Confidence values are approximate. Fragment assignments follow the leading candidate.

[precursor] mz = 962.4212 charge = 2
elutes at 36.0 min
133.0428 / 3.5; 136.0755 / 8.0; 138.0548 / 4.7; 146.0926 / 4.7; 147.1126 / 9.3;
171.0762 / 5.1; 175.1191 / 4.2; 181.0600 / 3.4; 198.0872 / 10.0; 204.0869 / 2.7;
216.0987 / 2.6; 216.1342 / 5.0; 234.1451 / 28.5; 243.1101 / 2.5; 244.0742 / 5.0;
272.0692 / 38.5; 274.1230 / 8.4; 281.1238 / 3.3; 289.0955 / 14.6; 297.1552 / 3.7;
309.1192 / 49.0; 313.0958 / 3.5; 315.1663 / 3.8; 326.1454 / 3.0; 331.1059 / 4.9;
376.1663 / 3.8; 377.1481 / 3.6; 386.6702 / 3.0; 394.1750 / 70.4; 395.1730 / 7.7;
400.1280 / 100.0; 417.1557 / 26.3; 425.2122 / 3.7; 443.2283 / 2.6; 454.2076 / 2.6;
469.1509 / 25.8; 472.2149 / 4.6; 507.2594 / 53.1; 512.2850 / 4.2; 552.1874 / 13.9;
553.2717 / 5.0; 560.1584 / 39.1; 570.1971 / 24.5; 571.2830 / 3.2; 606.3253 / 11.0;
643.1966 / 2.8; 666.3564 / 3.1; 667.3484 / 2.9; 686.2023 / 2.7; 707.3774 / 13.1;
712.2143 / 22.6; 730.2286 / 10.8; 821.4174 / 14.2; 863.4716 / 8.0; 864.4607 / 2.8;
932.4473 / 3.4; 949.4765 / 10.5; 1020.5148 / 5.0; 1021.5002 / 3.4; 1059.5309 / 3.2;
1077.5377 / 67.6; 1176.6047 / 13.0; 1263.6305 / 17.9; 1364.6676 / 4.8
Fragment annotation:
ion	m/z
y1+	147.11
y2+	234.15
y3+	394.18
y4+	507.26
y5+	606.33
y6+	707.38
y7+	821.42
y8+	949.48
y9+	1020.51
y10+	1077.54
y11+	1176.60
y12+	1263.63
b2+	272.07
b3+	400.13
b4+	560.16
y2-H2O+	216.13
y3-H2O+	376.17
y3-NH3+	377.15
y8-NH3+	932.45
y10-H2O+	1059.53
b5-H2O+	643.20
b6-H2O+	730.23
a2+	244.07
internal NT-H2O	198.09
internal NT	216.10
internal QN	243.11
internal IC(+57.02)	274.12
internal C(+57.02)Q	289.10
internal NTV-H2O	297.16
internal NTV	315.17
immonium C(cam)	133.04
Rank 1: (-17.03)-QC(+57.02)QC(+57.02)TSVGAQNTVIC(+57.02)SK
Confidence in the match: 99%
Lower-ranked matches: none
Mods: cyclisation to pyroglutamate on the N-terminus, carbamidomethylation on C2, carbamidomethylation on C4 and carbamidomethylation on C15
Monoisotopic mass: 1922.8285 Da
Precursor mass error: -0.3 ppm
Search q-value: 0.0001
Protein match: Epithelial cell adhesion molecule (EPCAM, P16422)
Protein positions: 45-61
Precursor neutral mass: 1922.828 Da
Residues the ladder does not order: Q1-C2

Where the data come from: The sample was sourced from Homo sapiens. The sample: strain: VM-CUB-1; material: cultured cells; genotype: empty vector control; health: urothelial carcinoma; medium: DMEM GlutaMAX with 10% fetal calf serum. Peptides were produced with trypsin as the protease. Instrument: Q Exactive; fragmentation: HCD.